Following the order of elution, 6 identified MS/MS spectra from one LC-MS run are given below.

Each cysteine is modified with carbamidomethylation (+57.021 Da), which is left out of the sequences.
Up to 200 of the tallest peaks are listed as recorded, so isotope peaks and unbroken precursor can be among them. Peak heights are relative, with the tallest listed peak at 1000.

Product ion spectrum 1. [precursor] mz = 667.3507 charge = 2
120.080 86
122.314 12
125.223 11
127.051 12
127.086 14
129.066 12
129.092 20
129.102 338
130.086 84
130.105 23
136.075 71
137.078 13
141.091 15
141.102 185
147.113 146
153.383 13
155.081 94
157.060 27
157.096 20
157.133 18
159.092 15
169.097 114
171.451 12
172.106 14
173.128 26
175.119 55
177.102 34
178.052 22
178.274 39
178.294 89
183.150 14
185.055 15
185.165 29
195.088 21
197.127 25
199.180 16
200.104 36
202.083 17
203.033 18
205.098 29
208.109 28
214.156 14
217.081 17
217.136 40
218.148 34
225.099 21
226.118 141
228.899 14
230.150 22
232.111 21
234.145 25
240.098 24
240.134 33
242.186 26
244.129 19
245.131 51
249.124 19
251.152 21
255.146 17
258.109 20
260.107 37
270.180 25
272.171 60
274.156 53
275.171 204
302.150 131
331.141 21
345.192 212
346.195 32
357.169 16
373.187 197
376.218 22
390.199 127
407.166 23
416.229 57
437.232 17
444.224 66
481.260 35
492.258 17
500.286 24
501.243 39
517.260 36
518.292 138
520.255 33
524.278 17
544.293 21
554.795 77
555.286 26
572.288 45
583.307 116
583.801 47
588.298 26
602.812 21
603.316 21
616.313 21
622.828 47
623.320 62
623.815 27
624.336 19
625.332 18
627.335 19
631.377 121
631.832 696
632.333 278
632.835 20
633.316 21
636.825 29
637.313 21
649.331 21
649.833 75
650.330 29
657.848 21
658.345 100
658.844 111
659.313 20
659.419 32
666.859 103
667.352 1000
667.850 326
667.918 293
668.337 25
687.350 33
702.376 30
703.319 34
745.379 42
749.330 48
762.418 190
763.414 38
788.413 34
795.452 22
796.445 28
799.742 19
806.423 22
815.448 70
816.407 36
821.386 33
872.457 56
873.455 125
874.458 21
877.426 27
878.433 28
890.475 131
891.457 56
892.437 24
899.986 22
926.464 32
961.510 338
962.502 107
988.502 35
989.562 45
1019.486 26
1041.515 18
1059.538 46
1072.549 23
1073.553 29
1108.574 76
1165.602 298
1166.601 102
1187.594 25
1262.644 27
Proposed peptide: APGFAQMLKDGAK - 99%
Calculated mass: 1332.6860 Da
Fragment annotation: y1 (147.11), y2 (218.15), y3 (275.17), y4 (390.20), y5 (518.29), y6 (631.38), y7 (762.42), y8 (890.48), y9 (961.51), y9^2 (481.26), y10 (1108.57), y10^2 (554.80), y11 (1165.60), y11^2 (583.31), y12 (1262.64), y12^2 (631.83), b2 (169.10), b3 (226.12), b4 (373.19), b5 (444.22), b6 (572.29), b7 (703.32), b8 (816.41), b10 (1059.54), b12 (1187.59), y1-H2O (129.10), y1-NH3 (130.09), y5-H2O (500.29), y8-H2O (872.46), y8-NH3 (873.46), y8-NH3^2 (437.23), y12-H2O^2 (622.83), y12-NH3^2 (623.32), b3-H2O (208.11), b10-H2O (1041.52), a2 (141.10), a4 (345.19), a5 (416.23), a8 (788.41), precursor-H2O^2 (658.35), precursor^2 (667.35), int(PG-CO) (127.09), int(GA) (129.07), int(PG) (155.08), int(AQ-CO) (172.11), int(GF-CO) (177.10), int(AQ) (200.10), int(GF) (205.10), int(ML-CO) (217.14), int(QM-CO) (232.11), int(LK) (242.19), int(KD) (244.13), int(ML) (245.13), int(QM) (260.11), int(PGF) (302.15), int(AQM) (331.14), int(PGFAQ) (501.24), immonium F (120.08), y1-H2O M+1 (130.11), a4 M+1 (346.20), y12^2 M+1 (632.33), y12^2 M+2 (632.84), precursor-H2O^2 M+1 (658.84), precursor^2 M+1 (667.85), y7 M+1 (763.41), y8-NH3 M+1 (874.46), y11 M+1 (1166.60)

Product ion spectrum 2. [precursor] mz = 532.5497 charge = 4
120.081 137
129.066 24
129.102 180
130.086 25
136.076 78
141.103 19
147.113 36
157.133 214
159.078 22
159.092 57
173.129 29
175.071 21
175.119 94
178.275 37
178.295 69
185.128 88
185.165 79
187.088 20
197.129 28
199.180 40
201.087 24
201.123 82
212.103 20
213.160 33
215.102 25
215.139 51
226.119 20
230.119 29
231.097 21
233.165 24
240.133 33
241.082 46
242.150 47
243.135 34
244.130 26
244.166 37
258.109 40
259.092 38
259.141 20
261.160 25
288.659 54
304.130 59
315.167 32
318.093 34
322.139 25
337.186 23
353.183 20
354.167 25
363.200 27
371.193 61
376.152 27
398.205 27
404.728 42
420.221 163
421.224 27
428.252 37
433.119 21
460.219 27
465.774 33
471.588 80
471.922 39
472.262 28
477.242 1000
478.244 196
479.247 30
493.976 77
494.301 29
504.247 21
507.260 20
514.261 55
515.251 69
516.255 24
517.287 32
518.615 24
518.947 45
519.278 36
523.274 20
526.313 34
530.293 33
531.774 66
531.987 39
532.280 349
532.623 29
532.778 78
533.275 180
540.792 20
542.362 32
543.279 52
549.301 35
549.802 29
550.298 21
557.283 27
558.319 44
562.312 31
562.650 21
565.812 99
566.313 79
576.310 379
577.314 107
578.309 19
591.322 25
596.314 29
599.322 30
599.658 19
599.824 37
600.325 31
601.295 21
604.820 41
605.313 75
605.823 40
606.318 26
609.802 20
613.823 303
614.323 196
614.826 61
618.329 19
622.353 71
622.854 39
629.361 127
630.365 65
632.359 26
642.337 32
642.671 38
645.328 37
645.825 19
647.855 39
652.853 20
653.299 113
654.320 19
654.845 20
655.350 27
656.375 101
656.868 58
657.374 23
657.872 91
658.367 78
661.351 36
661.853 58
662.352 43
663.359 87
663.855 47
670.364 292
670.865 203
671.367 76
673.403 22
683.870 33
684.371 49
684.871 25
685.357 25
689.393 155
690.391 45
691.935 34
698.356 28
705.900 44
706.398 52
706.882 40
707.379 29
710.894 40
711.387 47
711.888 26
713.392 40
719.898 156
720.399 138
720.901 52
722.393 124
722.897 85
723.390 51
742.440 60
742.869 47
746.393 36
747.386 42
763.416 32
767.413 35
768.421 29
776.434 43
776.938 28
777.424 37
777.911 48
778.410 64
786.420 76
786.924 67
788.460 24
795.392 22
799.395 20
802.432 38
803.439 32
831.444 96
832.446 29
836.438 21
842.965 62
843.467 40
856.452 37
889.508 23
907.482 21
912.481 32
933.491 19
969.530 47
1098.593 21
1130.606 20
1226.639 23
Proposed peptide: DAKLDKGQIQEIVLVGGSTR - 99%
Calculated mass: 2126.1695 Da
Fragment annotation: y1 (175.12), y3 (363.20), y4 (420.22), y5 (477.24), y6 (576.31), y6^2 (288.66), y7 (689.39), y8 (788.46), b3 (315.17), b4 (428.25), b5 (543.28), b8 (856.45), b9 (969.53), b10^2 (549.30), b11 (1226.64), b11^2 (613.82), b12^2 (670.36), b13^2 (719.90), b14^2 (776.43), y2-NH3 (259.14), y5-NH3 (460.22), y5-H2O^2 (230.12), b10-NH3^2 (540.79), b11-H2O^2 (604.82), b11-NH3^2 (605.31), b12-NH3^2 (661.85), b13-H2O^2 (710.89), b13-NH3^2 (711.39), a2 (159.08), int(IV-CO) (185.17), int(IV) (213.16), int(EI-CO) (215.14), int(QI) (242.15), int(EI) (243.14), int(DK) (244.13), int(QE) (258.11), int(IQE-H2O) (353.18), int(IQE) (371.19), y4 M+1 (421.22), y5 M+1 (478.24), y5 M+2 (479.25), b10^2 M+1 (549.80), y6 M+1 (577.31), b11^2 M+1 (614.32), b11^2 M+2 (614.83), b12-NH3^2 M+1 (662.35), b12^2 M+1 (670.87), b12^2 M+2 (671.37), y7 M+1 (690.39), b13-NH3^2 M+1 (711.89), b13^2 M+1 (720.40), b13^2 M+2 (720.90), b14^2 M+1 (776.94)

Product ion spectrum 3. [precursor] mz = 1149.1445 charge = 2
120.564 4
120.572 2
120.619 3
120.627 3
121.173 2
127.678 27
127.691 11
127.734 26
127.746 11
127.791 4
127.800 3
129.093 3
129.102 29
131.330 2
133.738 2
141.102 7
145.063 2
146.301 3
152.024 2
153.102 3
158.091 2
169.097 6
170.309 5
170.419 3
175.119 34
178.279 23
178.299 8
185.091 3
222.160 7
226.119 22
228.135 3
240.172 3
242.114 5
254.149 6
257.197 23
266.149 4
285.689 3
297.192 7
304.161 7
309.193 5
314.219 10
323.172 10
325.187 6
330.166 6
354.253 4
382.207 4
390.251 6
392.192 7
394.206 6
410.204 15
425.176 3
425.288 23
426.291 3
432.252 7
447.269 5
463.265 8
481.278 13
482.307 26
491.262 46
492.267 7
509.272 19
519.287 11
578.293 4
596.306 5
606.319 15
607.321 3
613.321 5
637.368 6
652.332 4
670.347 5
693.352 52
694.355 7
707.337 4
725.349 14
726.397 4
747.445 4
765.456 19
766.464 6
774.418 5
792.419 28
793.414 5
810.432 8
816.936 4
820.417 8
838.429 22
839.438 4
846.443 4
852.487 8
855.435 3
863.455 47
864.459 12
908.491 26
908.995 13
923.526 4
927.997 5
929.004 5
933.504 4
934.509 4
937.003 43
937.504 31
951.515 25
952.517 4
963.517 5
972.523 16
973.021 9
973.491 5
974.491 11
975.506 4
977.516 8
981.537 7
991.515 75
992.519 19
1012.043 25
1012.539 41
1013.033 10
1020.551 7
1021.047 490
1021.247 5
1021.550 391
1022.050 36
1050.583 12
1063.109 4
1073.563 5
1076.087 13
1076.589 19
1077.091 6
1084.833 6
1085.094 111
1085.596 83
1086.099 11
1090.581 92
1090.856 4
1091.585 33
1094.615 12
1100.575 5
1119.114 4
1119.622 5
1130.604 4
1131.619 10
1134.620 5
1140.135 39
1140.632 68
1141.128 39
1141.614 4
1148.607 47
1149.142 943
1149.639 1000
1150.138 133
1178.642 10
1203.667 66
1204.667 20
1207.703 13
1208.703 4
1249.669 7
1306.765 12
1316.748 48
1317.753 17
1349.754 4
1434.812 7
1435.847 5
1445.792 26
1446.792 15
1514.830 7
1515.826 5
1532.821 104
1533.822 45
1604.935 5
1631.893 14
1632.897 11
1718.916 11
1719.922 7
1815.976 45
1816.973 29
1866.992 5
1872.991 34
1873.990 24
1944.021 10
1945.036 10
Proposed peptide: KKPAGPSVSELIVQAVSSSKER - 99%
Calculated mass: 2296.2751 Da
Fragment annotation: y1 (175.12), y2 (304.16), y3 (432.25), y4 (519.29), y5 (606.32), y6 (693.35), y7 (792.42), y8 (863.46), y9 (991.52), y10 (1090.58), y11 (1203.67), y12 (1316.75), y13 (1445.79), y14 (1532.82), y15 (1631.89), y16 (1718.92), y17 (1815.98), y17^2 (908.49), y18 (1872.99), y18^2 (937.00), y19 (1944.02), y19^2 (972.52), y20^2 (1021.05), y21^2 (1085.09), b2 (257.20), b3 (354.25), b4 (425.29), b5 (482.31), b8 (765.46), b9 (852.49), b10 (981.54), b11 (1094.62), b12 (1207.70), b13 (1306.77), b14 (1434.81), b16 (1604.94), y1-NH3 (158.09), y9-NH3 (974.49), y10-NH3 (1073.56), y18-H2O^2 (928.00), y20-H2O^2 (1012.04), y20-NH3^2 (1012.54), y21-H2O^2 (1076.09), b2-NH3 (240.17), b8-H2O (747.45), b10-H2O (963.52), precursor-H2O^2 (1140.14), precursor-NH3^2 (1140.63), precursor^2 (1149.14), int(PA-CO) (141.10), int(PA) (169.10), int(PS) (185.09), int(PAG) (226.12), int(VQ) (228.14), int(GPS) (242.11), int(KPA) (297.19), int(PAGP) (323.17), int(SEL) (330.17), int(PAGPS) (410.20), int(PAGPSV) (509.27), int(PSVSEL) (613.32), b4 M+1 (426.29), y5 M+1 (607.32), y6 M+1 (694.36), b8 M+1 (766.46), y8 M+1 (864.46), y17^2 M+1 (909.00), y18^2 M+1 (937.50), y19^2 M+1 (973.02), y9 M+1 (992.52), y20-NH3^2 M+1 (1013.03), y20^2 M+1 (1021.55), y20^2 M+2 (1022.05), y21-H2O^2 M+1 (1076.59), y21-H2O^2 M+2 (1077.09), y21^2 M+1 (1085.60), y21^2 M+2 (1086.10), y10 M+1 (1091.59), precursor-NH3^2 M+1 (1141.13), precursor^2 M+1 (1149.64), precursor^2 M+2 (1150.14), y11 M+1 (1204.67), b12 M+1 (1208.70), y12 M+1 (1317.75), y13 M+1 (1446.79), y14 M+1 (1533.82), y15 M+1 (1632.90), y16 M+1 (1719.92), y17 M+1 (1816.97), y18 M+1 (1873.99), y19 M+1 (1945.04)

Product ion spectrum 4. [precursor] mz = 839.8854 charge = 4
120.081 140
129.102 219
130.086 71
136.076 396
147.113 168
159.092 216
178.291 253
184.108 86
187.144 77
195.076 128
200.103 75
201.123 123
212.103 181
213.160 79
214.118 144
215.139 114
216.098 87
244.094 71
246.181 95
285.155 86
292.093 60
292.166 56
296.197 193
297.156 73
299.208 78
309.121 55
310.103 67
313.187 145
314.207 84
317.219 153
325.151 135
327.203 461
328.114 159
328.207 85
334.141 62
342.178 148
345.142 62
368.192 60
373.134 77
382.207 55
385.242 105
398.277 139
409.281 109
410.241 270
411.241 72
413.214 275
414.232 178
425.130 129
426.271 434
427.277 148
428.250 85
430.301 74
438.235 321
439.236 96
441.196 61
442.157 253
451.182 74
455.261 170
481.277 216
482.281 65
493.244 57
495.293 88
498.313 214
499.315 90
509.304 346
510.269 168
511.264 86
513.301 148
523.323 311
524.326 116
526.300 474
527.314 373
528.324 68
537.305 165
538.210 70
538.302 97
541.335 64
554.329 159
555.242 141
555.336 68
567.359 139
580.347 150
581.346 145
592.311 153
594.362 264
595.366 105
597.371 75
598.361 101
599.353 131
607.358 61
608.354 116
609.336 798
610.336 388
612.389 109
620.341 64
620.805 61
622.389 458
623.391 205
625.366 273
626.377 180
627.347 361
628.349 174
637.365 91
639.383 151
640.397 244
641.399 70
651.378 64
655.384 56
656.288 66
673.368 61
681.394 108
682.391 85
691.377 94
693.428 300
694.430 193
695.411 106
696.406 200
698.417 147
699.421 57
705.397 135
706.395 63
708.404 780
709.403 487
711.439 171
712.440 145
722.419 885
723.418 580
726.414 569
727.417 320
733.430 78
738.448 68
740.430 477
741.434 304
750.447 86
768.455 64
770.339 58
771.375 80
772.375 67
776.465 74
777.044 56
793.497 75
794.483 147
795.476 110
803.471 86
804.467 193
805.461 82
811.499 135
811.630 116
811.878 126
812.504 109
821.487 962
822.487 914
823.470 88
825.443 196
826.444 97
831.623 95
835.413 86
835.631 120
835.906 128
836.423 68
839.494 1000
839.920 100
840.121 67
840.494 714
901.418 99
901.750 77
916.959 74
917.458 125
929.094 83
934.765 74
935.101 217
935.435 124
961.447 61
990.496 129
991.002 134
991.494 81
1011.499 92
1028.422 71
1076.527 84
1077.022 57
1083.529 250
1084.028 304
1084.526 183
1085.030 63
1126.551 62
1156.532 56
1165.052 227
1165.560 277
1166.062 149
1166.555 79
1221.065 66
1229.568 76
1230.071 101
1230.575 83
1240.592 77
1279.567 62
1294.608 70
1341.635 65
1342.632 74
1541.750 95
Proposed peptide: NPDDITNEEYGEFYKSLTNDWEEHLAVK - 90%
Calculated mass: 3355.5157 Da
Fragment annotation: y1 (147.11), y2 (246.18), y3 (317.22), y4 (430.30), y5 (567.36), y6 (696.41), y7 (825.44), y9 (1126.55), y10 (1240.59), y10^2 (620.81), y11 (1341.64), y13 (1541.75), y13^2 (771.38), y15^2 (916.96), y16^2 (990.50), y18^2 (1083.53), y19^2 (1165.05), y19^3 (777.04), y20^2 (1229.57), y23^3 (934.77), b2 (212.10), b4 (442.16), b5 (555.24), b6 (656.29), b7 (770.34), b9 (1028.42), y1-H2O (129.10), y1-NH3 (130.09), y3-H2O (299.21), y20-NH3^2 (1221.07), b2-NH3 (195.08), b3-H2O (309.12), b3-NH3 (310.10), b4-NH3 (425.13), b5-NH3 (538.21), a2 (184.11), precursor-NH3^4 (835.63), immonium F (120.08), immonium Y (136.08), immonium W (159.09), y7 M+1 (826.44), y15^2 M+1 (917.46), y23^3 M+1 (935.10), y23^3 M+2 (935.44), y16^2 M+1 (991.00), y18^2 M+1 (1084.03), y18^2 M+2 (1084.53), y18^2 M+3 (1085.03), y19^2 M+1 (1165.56), y19^2 M+2 (1166.06), y19^2 M+3 (1166.56), y20^2 M+1 (1230.07), y20^2 M+2 (1230.58), y11 M+1 (1342.63)

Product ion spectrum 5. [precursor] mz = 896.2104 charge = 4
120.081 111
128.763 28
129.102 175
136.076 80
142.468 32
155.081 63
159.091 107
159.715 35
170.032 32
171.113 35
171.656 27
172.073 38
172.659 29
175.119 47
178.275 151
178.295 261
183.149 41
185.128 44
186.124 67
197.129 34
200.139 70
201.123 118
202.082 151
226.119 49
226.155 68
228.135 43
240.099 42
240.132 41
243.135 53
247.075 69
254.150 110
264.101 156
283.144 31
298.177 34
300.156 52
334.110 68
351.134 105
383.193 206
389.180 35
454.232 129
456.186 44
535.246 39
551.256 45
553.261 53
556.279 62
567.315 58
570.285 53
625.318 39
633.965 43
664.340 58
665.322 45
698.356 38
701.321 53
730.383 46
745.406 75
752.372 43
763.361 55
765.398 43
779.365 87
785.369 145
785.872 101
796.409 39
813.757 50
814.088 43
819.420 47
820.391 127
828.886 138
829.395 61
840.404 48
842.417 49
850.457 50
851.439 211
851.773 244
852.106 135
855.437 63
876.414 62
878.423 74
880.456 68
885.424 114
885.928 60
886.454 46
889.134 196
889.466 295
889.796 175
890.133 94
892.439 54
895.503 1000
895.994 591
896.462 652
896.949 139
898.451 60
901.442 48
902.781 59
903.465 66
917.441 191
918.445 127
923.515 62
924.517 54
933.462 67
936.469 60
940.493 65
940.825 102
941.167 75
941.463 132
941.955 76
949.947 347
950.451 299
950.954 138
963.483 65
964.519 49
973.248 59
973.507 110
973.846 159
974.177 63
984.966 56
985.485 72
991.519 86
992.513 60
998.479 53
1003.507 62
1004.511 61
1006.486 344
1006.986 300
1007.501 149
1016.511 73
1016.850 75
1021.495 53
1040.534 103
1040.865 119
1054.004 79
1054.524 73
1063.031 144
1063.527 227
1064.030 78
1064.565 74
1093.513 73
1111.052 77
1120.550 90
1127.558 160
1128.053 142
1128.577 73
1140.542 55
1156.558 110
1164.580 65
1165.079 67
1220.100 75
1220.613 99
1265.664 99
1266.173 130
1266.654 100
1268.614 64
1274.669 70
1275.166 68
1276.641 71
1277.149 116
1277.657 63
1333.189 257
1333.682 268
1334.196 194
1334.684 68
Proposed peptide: WGTEDKVSHVSTGGGASLELLEGKILPGVEALSNM - 99%
Calculated mass: 3580.8083 Da
Fragment annotation: y2 (264.10), y3 (351.13), y5 (535.25), y7 (763.36), y8 (820.39), y9 (917.44), b10^2 (570.29), b16^2 (785.37), b17^2 (828.89), b18^2 (885.42), b19^2 (949.95), b20^2 (1006.49), b21^2 (1063.03), b22^2 (1127.56), b24^2 (1220.10), b24^3 (813.76), b25^2 (1276.64), b25^3 (851.44), b26^2 (1333.19), b26^3 (889.13), b28^3 (940.49), b29^3 (973.51), b30^3 (1016.51), y2-NH3 (247.08), y3-NH3 (334.11), b4-H2O (456.19), b18-H2O^2 (876.41), b21-NH3^2 (1054.52), int(GGG) (172.07), int(PGV) (254.15), int(LEG) (300.16), int(PGVE) (383.19), int(PGVEA) (454.23), int(PGVEAL) (567.32), immonium W (159.09), b16^2 M+1 (785.87), b24^3 M+1 (814.09), b17^2 M+1 (829.40), b25^3 M+1 (851.77), b25^3 M+2 (852.11), b18^2 M+1 (885.93), b26^3 M+1 (889.47), b26^3 M+2 (889.80), b26^3 M+3 (890.13), y9 M+1 (918.45), b28^3 M+1 (940.83), b28^3 M+2 (941.17), b19^2 M+1 (950.45), b19^2 M+2 (950.95), b29^3 M+1 (973.85), b29^3 M+2 (974.18), b20^2 M+1 (1006.99), b30^3 M+1 (1016.85), b21^2 M+1 (1063.53), b21^2 M+2 (1064.03), b22^2 M+1 (1128.05), b25^2 M+1 (1277.15), b25^2 M+2 (1277.66), b26^2 M+1 (1333.68)

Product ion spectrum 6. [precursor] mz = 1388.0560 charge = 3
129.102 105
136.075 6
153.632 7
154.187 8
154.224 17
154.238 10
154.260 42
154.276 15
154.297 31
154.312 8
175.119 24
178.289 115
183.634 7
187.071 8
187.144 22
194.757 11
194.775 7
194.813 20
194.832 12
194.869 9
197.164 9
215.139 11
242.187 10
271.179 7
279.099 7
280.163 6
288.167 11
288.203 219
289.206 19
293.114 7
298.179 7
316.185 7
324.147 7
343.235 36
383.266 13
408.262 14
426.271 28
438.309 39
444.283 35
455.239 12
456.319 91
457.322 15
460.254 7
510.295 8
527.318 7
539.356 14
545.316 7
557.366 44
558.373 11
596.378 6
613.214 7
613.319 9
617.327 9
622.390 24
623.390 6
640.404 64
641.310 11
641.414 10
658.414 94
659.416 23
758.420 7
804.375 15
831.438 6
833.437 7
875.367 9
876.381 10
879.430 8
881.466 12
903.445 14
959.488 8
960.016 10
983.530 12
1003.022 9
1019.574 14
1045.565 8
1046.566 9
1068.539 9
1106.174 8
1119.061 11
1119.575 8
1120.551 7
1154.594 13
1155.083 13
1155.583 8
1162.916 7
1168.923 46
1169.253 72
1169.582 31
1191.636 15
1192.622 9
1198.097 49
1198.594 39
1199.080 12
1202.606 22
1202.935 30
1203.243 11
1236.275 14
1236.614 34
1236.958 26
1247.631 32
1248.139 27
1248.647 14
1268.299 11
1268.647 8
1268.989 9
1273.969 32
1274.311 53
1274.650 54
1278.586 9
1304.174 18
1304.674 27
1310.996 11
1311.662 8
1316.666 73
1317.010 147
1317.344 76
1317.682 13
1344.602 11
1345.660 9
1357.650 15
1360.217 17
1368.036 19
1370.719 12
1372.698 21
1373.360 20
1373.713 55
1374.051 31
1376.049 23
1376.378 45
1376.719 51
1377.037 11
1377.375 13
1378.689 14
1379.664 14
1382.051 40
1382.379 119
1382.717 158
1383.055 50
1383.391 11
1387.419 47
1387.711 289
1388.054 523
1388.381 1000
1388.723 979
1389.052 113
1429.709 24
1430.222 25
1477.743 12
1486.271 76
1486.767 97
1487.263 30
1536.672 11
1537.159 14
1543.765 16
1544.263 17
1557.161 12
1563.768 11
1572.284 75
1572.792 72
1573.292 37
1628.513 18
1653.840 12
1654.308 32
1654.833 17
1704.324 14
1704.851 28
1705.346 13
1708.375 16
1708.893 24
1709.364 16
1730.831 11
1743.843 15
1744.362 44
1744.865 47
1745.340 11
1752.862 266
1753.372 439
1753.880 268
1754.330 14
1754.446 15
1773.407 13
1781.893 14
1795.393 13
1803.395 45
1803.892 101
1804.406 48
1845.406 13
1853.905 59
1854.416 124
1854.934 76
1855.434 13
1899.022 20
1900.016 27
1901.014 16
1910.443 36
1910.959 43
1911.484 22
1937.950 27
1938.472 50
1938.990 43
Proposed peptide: TLKLTTPTYGDLNHLVSATMSGVTTCLRFPGQLNADLR - 99%
Calculated mass: 4161.1351 Da
Fragment annotation: y1 (175.12), y2 (288.20), y9 (983.53), y15^2 (881.47), y17^2 (959.49), y18^2 (1003.02), y19^2 (1068.54), y20^2 (1119.06), y21^2 (1154.59), y22^2 (1198.10), y23^2 (1247.63), y24^2 (1304.17), y25^2 (1372.70), y26^2 (1429.71), y27^2 (1486.27), y28^2 (1543.77), y29^2 (1572.28), y30^2 (1653.84), y31^2 (1704.32), y32^2 (1752.86), y33^2 (1803.40), y34^2 (1853.91), y35^2 (1910.44), y35^3 (1273.97), y36^3 (1316.67), b2 (215.14), b3 (343.24), b4 (456.32), b5 (557.37), b6 (658.41), b9 (1019.57), b9^2 (510.30), b11 (1191.64), b36^2 (1937.95), y2-NH3 (271.18), y17-H2O (1900.02), y27-NH3^2 (1477.74), y29-NH3^2 (1563.77), y32-H2O^2 (1743.84), y32-NH3^2 (1744.36), y34-NH3^2 (1845.41), b4-H2O (438.31), b5-H2O (539.36), b6-H2O (640.40), b23-NH3^2 (1192.62), a2 (187.14), precursor-H2O^3 (1382.05), precursor-NH3^3 (1382.38), precursor^3 (1388.05), int(AD) (187.07), int(LK) (242.19), int(LTT) (316.19), int(KLTT) (444.28), immonium Y (136.08), y2 M+1 (289.21), b4 M+1 (457.32), b5 M+1 (558.37), b6 M+1 (659.42), y22^2 M+1 (1198.59), y23^2 M+1 (1248.14), y23^2 M+2 (1248.65), y35^3 M+1 (1274.31), y35^3 M+2 (1274.65), y24^2 M+1 (1304.67), y36^3 M+1 (1317.01), y36^3 M+2 (1317.34), y36^3 M+3 (1317.68), precursor-NH3^3 M+1 (1382.72), precursor-NH3^3 M+2 (1383.06), precursor-NH3^3 M+3 (1383.39), precursor^3 M+1 (1388.38), precursor^3 M+2 (1388.72), precursor^3 M+3 (1389.05), y26^2 M+1 (1430.22), y27^2 M+1 (1486.77), y27^2 M+2 (1487.26), y28^2 M+1 (1544.26), y29^2 M+1 (1572.79), y29^2 M+2 (1573.29), y32-NH3^2 M+1 (1744.87), y32^2 M+1 (1753.37), y32^2 M+2 (1753.88), y33^2 M+1 (1803.89), y33^2 M+2 (1804.41), y34^2 M+1 (1854.42), y17-H2O M+1 (1901.01), y35^2 M+1 (1910.96)

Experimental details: Sample source (organism): Mus musculus. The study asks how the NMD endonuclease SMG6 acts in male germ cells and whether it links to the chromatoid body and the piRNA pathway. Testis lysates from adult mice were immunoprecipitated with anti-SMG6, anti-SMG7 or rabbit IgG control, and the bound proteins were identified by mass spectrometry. Adult mouse testis lysate in nondenaturing buffer; IP with anti-SMG6, anti-SMG7 or rabbit IgG on Dynabeads Protein G; washed; nanoLC (C18, 30 min gradient) Orbitrap MS with HCD data-dependent acquisition. Enzymatic digestion was performed using trypsin. Note that the data were acquired on LTQ Orbitrap Elite with HCD fragmentation.